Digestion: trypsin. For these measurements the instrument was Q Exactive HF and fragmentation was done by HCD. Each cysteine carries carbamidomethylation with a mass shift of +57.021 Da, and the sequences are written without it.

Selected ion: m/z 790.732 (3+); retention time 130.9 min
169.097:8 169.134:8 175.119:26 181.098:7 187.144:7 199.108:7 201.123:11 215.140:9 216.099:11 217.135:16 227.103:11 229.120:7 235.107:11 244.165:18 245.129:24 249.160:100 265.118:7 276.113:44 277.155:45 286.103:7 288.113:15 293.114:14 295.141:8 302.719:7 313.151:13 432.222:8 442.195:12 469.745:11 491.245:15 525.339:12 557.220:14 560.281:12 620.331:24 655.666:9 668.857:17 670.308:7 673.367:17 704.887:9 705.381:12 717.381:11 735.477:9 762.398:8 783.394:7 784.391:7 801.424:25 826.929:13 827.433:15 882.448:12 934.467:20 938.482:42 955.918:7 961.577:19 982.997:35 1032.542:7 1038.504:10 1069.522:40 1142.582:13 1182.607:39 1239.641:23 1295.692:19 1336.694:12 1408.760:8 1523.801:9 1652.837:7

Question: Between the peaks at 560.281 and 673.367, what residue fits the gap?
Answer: That is a gap of 113.086, so it matches leucine or isoleucine (L/I) (residue mass 113.084).

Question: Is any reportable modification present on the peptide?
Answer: No reportable modification.

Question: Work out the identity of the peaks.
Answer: y1 at 175.119, y3 at 432.222, y4 at 560.281, y5 at 673.367, y6 at 801.424, y7 at 938.482, y7++ at 469.745, y8 at 1069.522, y9 at 1182.607, y10 at 1295.692, y11 at 1408.760, y11++ at 704.887, y12 at 1523.801, y12++ at 762.398, y13 at 1652.837, y13++ at 826.929, y15++ at 934.467, y16++ at 982.997, y16+++ at 655.666, b2 at 277.155, y6-NH3 at 784.391, y14-NH3++ at 882.448, y17-H2O++ at 1038.504, a2 at 249.160, int(EP-CO) at 199.108, int(DL-CO) at 201.123, int(SQ) at 216.099, int(EP) at 227.103, int(DL) at 229.120, int(YE-CO) at 265.118, int(YE) at 293.114, int(PSQ-H2O) at 295.141, int(PSQ) at 313.151, int(EPSQ) at 442.195, int(PSQED) at 557.220, int(PSQEDL) at 670.308, y13++ 13C at 827.433

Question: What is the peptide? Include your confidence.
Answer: IYEPSQEDLLLMHQLQQER
Certainty: 99%
Next best: nothing close